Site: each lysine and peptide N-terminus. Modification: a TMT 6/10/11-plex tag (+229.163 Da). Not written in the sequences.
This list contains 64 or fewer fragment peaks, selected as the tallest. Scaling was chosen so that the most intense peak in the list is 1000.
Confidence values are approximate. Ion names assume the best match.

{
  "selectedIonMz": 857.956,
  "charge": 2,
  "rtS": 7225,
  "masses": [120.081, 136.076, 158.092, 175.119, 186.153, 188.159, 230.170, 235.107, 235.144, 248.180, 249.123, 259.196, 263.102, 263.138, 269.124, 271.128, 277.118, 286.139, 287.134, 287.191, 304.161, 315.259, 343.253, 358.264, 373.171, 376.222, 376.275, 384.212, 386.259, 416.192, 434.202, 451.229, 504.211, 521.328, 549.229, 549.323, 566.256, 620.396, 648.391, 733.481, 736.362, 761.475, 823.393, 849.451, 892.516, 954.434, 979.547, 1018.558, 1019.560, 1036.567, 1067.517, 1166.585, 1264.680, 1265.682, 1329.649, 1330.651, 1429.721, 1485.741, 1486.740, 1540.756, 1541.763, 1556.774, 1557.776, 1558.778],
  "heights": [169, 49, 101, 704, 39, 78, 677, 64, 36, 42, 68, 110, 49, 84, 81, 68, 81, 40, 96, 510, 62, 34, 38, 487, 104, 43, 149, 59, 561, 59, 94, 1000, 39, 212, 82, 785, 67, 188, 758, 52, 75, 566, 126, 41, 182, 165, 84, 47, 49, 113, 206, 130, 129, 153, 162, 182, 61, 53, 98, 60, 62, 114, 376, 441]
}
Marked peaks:
* 175.119 = y(1)
* 304.161 = y(2)
* 451.229 = y(3)
* 566.256 = y(4)
* 736.362 = y(6)
* 823.393 = y(7)
* 954.434 = y(8)
* 1067.517 = y(9)
* 1166.585 = y(10)
* 1329.649 = y(11)
* 287.191 = b(1)
* 386.259 = b(2)
* 549.323 = b(3)
* 648.391 = b(4)
* 761.475 = b(5)
* 892.516 = b(6)
* 979.547 = b(7)
* 1036.567 = b(8)
* 1264.680 = b(10)
* 158.092 = y(1)-NH3
* 287.134 = y(2)-NH3
* 434.202 = y(3)-NH3
* 549.229 = y(4)-NH3
* 1018.558 = b(8)-H2O
* 259.196 = a(1)
* 358.264 = a(2)
* 521.328 = a(3)
* 620.396 = a(4)
* 733.481 = a(5)
* 235.107 = int. DF-CO
* 235.144 = int. VY-CO
* 249.123 = int. FE-CO
* 263.102 = int. DF
* 263.138 = int. VY
* 277.118 = int. FE
* 286.139 = int. GLD
* 373.171 = int. SGLD
* 376.222 = int. YVL
* 120.081 = F immonium
* 136.076 = Y immonium
* 230.170 = whole tag
* 1019.560 = b(8)-H2O 13C
* 1265.682 = b(10) 13C
* 1330.651 = y(11) 13C
Shortlist:
#1 GVYVLMSGLDFER (99%)
Calculated mass: 1713.8963 Da
Explained intensity: 83%
Cleavages seen: 12 of 12
Protein: Isovaleryl-CoA dehydrogenase, mitochondrial (Ivd, Q9VSL9)
Organism: Drosophila melanogaster
Order not fixed by the main ion series: none

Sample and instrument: The sample analysed here came from Drosophila melanogaster. Sample details: run type: fraction series; strain: w1118; material: thorax (skeletal muscle), male; mixed conditions: age 1 week and 8 weeks; fraction: 8. Enzyme used for proteolysis: trypsin. Mass spectrometer: Orbitrap Fusion. Fragmentation method: HCD.